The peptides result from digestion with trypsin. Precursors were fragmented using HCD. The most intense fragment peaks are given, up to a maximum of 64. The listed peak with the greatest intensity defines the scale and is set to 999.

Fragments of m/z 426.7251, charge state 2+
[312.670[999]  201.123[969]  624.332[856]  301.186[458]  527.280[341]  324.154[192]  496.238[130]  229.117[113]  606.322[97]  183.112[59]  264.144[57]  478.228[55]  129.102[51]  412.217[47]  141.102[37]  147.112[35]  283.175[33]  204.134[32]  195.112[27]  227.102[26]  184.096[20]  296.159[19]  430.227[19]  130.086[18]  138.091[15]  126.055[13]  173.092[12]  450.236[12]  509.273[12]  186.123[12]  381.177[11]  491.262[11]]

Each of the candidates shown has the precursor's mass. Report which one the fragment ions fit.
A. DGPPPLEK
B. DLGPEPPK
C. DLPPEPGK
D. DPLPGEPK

The answer is C. Matched b and y ions by option: 1 for A, 4 for B, 9 for C and 4 for D.

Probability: 0.99
Assigned peaks:
m/z 147.112: y1
m/z 204.134: y2
m/z 301.186: y3
m/z 430.227: y4
m/z 527.280: y5
m/z 264.144: y5++
m/z 624.332: y6
m/z 312.670: y6++
m/z 229.117: b2
m/z 129.102: y1-H2O
m/z 130.086: y1-NH3
m/z 186.123: y2-H2O
m/z 283.175: y3-H2O
m/z 412.217: y4-H2O
m/z 509.273: y5-H2O
m/z 606.322: y6-H2O
m/z 201.123: a2
m/z 195.112: PP internal
m/z 227.102: PE internal
m/z 324.154: PPE internal
m/z 381.177: PEPG internal
m/z 478.228: PPEPG internal